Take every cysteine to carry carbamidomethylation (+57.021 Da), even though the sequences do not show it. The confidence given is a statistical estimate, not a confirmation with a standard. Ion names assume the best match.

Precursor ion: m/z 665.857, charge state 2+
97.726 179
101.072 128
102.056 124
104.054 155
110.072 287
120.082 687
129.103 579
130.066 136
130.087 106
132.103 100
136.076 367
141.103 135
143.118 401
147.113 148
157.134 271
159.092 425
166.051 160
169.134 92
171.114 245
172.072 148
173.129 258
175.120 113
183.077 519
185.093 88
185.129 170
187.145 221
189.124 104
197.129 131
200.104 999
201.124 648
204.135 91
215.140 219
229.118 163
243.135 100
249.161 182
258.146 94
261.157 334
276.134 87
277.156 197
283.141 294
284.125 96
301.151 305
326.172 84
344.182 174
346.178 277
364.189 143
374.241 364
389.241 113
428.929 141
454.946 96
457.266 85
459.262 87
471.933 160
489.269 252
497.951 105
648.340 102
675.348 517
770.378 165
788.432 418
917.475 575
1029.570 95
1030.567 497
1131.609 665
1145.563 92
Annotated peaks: 147.113 [y1], 204.135 [y2], 261.157 [y3], 374.241 [y4], 489.269 [y5], 675.348 [y6], 788.432 [y7], 917.475 [y8], 1030.567 [y9], 1131.609 [y10], 200.104 [b2], 301.151 [b3], 129.103 [y1-H2O], 130.087 [y1-NH3], 183.077 [b2-NH3], 283.141 [b3-H2O], 284.125 [b3-NH3], 143.118 [internal LG-CO], 171.114 [internal LG], 187.145 [internal TL-CO], 197.129 [internal TL-H2O], 201.124 [internal DL-CO], 215.140 [internal TL], 229.118 [internal DL], 243.135 [internal LE], 326.172 [internal TLE-H2O], 344.182 [internal TLE], 457.266 [internal TLEI], 101.072 [immonium Q], 102.056 [immonium E], 159.092 [immonium W]
Candidate: AQTLEIWDLGGK, 99%
Molecular formula: C60H95N15O19
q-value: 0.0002

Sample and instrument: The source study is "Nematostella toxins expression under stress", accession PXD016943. This one is from Nematostella vectensis. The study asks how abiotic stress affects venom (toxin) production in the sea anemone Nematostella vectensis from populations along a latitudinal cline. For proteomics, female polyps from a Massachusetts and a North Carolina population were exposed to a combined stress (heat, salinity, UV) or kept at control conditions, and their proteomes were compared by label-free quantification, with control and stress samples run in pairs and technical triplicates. Sample details: material: whole polyps (3 females pooled); strain: North Carolina population; treatment: control (20 °C, normal conditions). Proteolysis was carried out with trypsin. Instrument = Q Exactive; fragmentation = HCD.